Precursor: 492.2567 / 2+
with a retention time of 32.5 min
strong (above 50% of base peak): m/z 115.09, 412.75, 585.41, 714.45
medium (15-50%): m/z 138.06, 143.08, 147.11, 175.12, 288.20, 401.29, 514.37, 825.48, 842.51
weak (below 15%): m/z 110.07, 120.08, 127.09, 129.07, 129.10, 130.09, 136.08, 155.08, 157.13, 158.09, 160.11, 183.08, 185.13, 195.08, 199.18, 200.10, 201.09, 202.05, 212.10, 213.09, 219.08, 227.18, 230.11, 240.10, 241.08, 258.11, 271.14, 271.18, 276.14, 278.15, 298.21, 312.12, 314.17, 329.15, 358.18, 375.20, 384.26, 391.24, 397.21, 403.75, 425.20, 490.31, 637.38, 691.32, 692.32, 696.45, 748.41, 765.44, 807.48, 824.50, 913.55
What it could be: {"AM(+15.99)QFVIMK": "90%"}
Calculated mass: 982.4980 Da; Precursor error: +0.9 ppm; Share of listed intensity explained: 11%; Cleavages seen: 6 of 7; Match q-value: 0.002; Neutral mass: 982.499 Da
Peak assignments:
y1+: 147.11
y2+: 278.15
y1-H2O+: 129.10
y1-NH3+: 130.09
b2-CH4SO+: 155.08
Imm-F: 120.08
y3+: 391.24
y6+: 765.44
y6-NH3+: 748.41
b2+: 219.08
y4+: 490.31
y5+: 637.38
Another precursor seems to contribute: AAQEALLLR/2 at m/z 492.80, with b2+ 143.08, y1+ 175.12, b3+ 271.14, y2+ 288.20, y3+ 401.29, y4+ 514.37, y5+ 585.41, y6+ 714.45, y7+ 842.51, y8+ 913.55

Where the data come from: The sample was prepared from Triticum aestivum. GFP-tagged wheat proteins TaRACK1B, TaSGT1 and TaHSP90 were transiently expressed in wheat protoplasts and immunoprecipitated to identify their co-purifying interacting proteins by LC-MS/MS. Each run holds the pull-down of one bait protein. The peptides come from proteins digested with trypsin. The peptide ions were fragmented by HCD.